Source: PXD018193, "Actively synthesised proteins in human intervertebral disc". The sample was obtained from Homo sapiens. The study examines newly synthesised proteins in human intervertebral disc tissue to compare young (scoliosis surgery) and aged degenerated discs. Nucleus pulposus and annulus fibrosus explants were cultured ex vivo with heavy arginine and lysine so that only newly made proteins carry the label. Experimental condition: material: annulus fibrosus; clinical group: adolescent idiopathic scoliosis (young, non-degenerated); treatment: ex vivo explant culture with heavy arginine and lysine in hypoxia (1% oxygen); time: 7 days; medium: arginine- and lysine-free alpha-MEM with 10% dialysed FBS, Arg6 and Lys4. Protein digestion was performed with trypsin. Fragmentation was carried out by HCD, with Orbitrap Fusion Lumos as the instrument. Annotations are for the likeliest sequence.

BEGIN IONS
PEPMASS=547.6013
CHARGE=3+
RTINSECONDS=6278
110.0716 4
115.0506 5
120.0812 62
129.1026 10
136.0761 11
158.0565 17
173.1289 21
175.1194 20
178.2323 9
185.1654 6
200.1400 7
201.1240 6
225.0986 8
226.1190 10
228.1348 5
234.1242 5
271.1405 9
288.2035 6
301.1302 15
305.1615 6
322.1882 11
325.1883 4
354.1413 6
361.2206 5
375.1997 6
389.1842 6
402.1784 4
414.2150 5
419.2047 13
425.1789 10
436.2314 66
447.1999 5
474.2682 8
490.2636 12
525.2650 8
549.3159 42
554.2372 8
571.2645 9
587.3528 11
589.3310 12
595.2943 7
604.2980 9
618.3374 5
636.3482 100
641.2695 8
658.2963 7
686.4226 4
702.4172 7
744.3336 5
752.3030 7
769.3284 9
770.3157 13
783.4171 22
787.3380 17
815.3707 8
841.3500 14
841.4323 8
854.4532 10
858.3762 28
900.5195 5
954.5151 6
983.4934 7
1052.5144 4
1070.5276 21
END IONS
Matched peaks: 175.1194 [y1], 322.1882 [y2], 436.2314 [y3], 549.3159 [y4], 636.3482 [y5], 783.4171 [y6], 854.4532 [y7], 983.4934 [y8], 1070.5276 [y9], 604.2980 [y10²⁺], 158.0565 [b1], 271.1405 [b2], 571.2645 [b4], 658.2963 [b5], 787.3380 [b6], 858.3762 [b7], 305.1615 [y2-NH3], 419.2047 [y3-NH3], 618.3374 [y5-H2O], 1052.5144 [y9-H2O], 595.2943 [y10-H2O²⁺], 554.2372 [b4-NH3], 641.2695 [b5-NH3], 769.3284 [b6-H2O], 770.3157 [b6-NH3], 841.3500 [b7-NH3], 173.1289 [int SI-CO], 200.1400 [int IN-CO], 201.1240 [int SI], 225.0986 [int HS], 228.1348 [int IN], 301.1302 [int YH], 354.1413 [int HSE], 414.2150 [int LYH], 425.1789 [int HSEA], 110.0716 [immonium H], 120.0812 [immonium F], 136.0761 [immonium Y]
Putative peptide: (carb)-NLYHSEAFSINFR 90%
Modifications: carbamylation on the N-terminus | Calculated monoisotopic mass: 1639.7743 Da | Error: +4.7 ppm | Intensity explained: 78% | From protein: Alpha-1-antiproteinase (SERPINA1, P34955) | Location: 158-170 | Organism: Bos taurus | Neutral mass: 1639.782 Da